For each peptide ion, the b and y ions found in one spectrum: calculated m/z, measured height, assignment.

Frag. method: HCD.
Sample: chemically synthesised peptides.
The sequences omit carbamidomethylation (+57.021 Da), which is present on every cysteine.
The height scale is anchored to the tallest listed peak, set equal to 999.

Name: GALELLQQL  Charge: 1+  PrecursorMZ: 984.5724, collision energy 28
132.102 20 y1
242.150 290 b3
260.160 220 y2
371.193 699 b4
388.219 220 y3
484.277 999 b5
501.303 120 y4
597.361 659 b6
614.387 110 y5
725.419 310 b7
743.430 20 y6
853.478 210 b8
856.514 20 y7

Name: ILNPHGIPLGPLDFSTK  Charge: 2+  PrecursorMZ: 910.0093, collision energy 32
147.113 70 y1
227.175 160 b2
248.160 110 y2
335.193 130 y3
341.218 120 b3
438.271 20 b4
478.290 30 b9++
482.261 230 y4
506.801 10 b10++
537.795 20 y10++
575.330 90 b5
594.337 40 y11++
597.288 90 y5
632.352 270 b6
669.382 20 b13++
691.377 150 y13++
739.904 120 y14++
745.436 340 b7
796.925 20 y15++
807.425 110 y7
853.467 30 y16++
864.446 210 y8
955.572 50 b9
977.530 40 y9
1012.594 40 b10
1074.583 999 y10
1187.667 70 y11
1222.731 10 b12
1244.688 200 y12
1337.758 40 b13
1381.747 40 y13
1478.800 60 y14

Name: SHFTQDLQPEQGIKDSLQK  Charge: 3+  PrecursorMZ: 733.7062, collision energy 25
147.113 166 y1
225.098 966 b2
275.171 67 y2
358.654 33 b6++
372.167 433 b3
415.196 133 b7++
473.214 100 b4
475.287 133 y4
508.790 133 y9++
590.314 67 y5
601.273 100 b5
621.838 766 y11++
685.867 67 y12++
716.300 266 b6
718.409 100 y6
742.409 166 y13++
799.923 133 y14++
829.384 266 b7
862.916 67 b15++
863.952 133 y15++
888.515 166 y8
914.476 533 y16++
957.442 466 b8
962.974 67 b17++
988.010 999 y17++
1016.573 67 y9
1027.003 67 b18++
1183.538 67 b10
1242.669 599 y11

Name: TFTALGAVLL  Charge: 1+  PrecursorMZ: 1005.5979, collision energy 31
245.186 214 y2
249.123 321 b2
350.171 464 b3
421.208 464 b4
534.292 268 b5
591.314 339 b6
662.351 999 b7
761.419 375 b8

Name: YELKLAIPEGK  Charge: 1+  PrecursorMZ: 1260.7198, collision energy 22
430.230 70 y4
543.314 50 y5
614.351 60 y6
647.376 20 b5
718.413 110 b6
727.435 40 y7
831.497 999 b7
928.550 10 b8
968.614 40 y9
1057.593 60 b9
1114.614 30 b10

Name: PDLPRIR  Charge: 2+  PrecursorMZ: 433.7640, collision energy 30
175.119 90 y1
213.087 180 b2
271.182 80 y4++
288.203 20 y2
326.171 30 b3
327.724 999 y5++
385.238 40 y6++
541.357 70 y4
579.325 30 b5
654.441 20 y5
692.409 10 b6
769.468 30 y6

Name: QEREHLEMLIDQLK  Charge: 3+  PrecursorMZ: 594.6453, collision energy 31
147.113 270 y1
258.108 10 b2
260.197 140 y2
340.659 450 b5++
388.255 140 y3
397.201 300 b6++
461.723 999 b7++
503.282 240 y4
527.243 569 b8++
543.252 80 b4
583.785 400 b9++
616.366 450 y5
620.342 10 y10++
640.327 100 b10++
680.311 759 b5
697.840 300 b11++
729.451 400 y6
761.870 110 b12++
762.914 20 y12++
793.395 70 b6
818.412 20 b13++
827.435 40 y13++
860.491 519 y7
922.438 90 b7
989.534 420 y8
1053.478 70 b8
1102.618 50 y9
1166.562 40 b9

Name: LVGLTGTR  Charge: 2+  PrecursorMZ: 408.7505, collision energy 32
175.119 70 y1
213.160 110 b2
270.181 60 b3
333.188 40 y3
434.236 160 y4
547.320 50 y5
604.341 999 y6
703.410 130 y7

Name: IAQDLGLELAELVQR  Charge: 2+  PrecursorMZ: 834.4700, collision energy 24
175.119 85 y1
185.128 97 b2
303.178 158 y2
313.187 231 b3
402.246 134 y3
428.214 134 b4
515.330 134 y4
541.298 195 b5
598.320 85 b6
620.867 12 y11++
644.373 158 y5
678.380 49 y12++
711.404 97 b7
715.410 292 y6
742.409 950 y13++
777.928 231 y14++
828.494 305 y7
840.446 85 b8
953.530 37 b9
957.536 463 y8
1024.567 37 b10
1070.620 158 y9
1127.642 999 y10
1153.610 37 b11
1240.726 110 y11
1266.694 37 b12
1355.753 500 y12
1365.762 24 b13
1483.812 37 y13
1493.821 24 b14

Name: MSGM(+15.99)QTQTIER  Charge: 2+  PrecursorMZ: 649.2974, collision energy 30
219.080 340 b2
276.101 370 b3
423.137 280 b4
511.750 200 y8++
518.293 739 y4
540.261 110 y9++
551.195 80 b5
583.777 160 y10++
646.352 709 y5
652.243 50 b6
747.400 999 y6
875.458 879 y7
1022.494 90 y8
1079.515 340 y9
1166.547 330 y10

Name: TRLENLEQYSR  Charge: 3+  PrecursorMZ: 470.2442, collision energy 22
175.119 40 y1
213.111 20 y3++
250.645 10 b4++
258.156 30 b2
262.151 140 y2
277.140 90 y4++
307.666 90 b5++
341.661 30 y5++
364.208 180 b6++
371.240 20 b3
398.203 50 y6++
425.214 470 y3
428.730 170 b7++
492.759 30 b8++
500.283 110 b4
553.273 999 y4
614.326 579 b5
682.315 330 y5
727.410 370 b6
795.400 20 y6
856.452 100 b7
984.511 20 b8

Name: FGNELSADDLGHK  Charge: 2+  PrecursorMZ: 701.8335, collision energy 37
147.113 120 y1
205.097 350 b2
284.172 500 y2
319.140 509 b3
341.193 519 y3
378.188 10 y7++
421.704 20 y8++
448.183 230 b4
454.277 509 y4
561.267 30 b5
569.304 260 y5
684.331 220 y6
755.368 310 y7
842.400 999 y8
955.484 360 y9
1084.527 70 y10
1198.570 20 y11
1255.591 40 y12

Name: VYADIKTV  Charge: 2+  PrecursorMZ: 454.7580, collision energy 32
118.086 250 y1
219.134 210 y2
263.139 689 b2
334.176 60 b3
347.229 999 y3
396.219 70 b7++
405.224 60 y7++
449.203 90 b4
460.313 470 y4
562.287 10 b5
575.340 290 y5
646.377 789 y6
791.430 80 b7
809.440 330 y7

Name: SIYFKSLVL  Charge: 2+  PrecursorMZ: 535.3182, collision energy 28
132.102 460 y1
201.123 519 b2
231.170 110 y2
364.187 90 b3
435.260 100 y7++
511.255 20 b4
559.381 150 y5
639.350 220 b5
706.450 250 y6
726.382 40 b6
839.466 180 b7
869.513 999 y7
938.535 180 b8